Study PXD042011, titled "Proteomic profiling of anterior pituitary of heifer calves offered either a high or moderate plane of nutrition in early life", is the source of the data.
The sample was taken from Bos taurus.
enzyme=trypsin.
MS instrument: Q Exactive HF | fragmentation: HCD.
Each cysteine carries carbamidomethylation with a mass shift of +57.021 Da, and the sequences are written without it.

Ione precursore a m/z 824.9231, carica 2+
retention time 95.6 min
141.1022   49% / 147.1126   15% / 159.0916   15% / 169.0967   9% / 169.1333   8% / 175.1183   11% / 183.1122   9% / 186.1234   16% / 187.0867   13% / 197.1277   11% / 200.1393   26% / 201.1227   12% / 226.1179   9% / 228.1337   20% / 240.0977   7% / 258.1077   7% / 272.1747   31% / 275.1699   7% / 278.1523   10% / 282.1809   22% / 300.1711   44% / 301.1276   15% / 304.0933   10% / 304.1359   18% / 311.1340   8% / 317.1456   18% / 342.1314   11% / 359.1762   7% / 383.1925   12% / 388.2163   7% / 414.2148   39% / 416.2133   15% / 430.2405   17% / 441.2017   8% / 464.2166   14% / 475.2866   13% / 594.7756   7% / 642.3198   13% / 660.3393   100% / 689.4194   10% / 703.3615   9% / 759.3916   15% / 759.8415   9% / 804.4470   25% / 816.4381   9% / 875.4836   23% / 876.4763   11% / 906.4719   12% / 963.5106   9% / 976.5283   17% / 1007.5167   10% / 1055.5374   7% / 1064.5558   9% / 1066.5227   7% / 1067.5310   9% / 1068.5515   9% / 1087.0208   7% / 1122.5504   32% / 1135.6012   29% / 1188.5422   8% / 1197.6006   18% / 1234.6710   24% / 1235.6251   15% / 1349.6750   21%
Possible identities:
* LWNIDTFVPVGEMK	99%
Matched intensity: 38%
Cleavages seen: 9 of 13
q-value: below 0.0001
Protein: Kinesin-like protein KIF21A (KIF21A, A0AAA9S5G5)
Location: 1609-1622
Protein's organism: Bos taurus
Stretches of unproven order: L1-W2, F7-V8, P9-V10, G11-E12
Assignments: 660.3393 y(6), 300.1711 b(2), 414.2148 b(3), 1122.5504 y(10), 272.1747 a(2), 1349.6750 y(12), 147.1126 y(1), 159.0916 imm(W), 1235.6251 y(11), 464.2166 y(4), 642.3198 b(5), 906.4719 y(8), 383.1925 internal PVGE, 1007.5167 y(9), 278.1523 y(2), 1068.5515 b(9)-H2O
Probably mixed in: TSQVVATFLDELAQK, 2+, precursor 825.44. Ions: 275.1699 y(2), 317.1456 b(3), 416.2133 b(4), 703.3615 y(6), 963.5106 y(8), 1064.5558 y(9), 1135.6012 y(10), 1234.6710 y(11)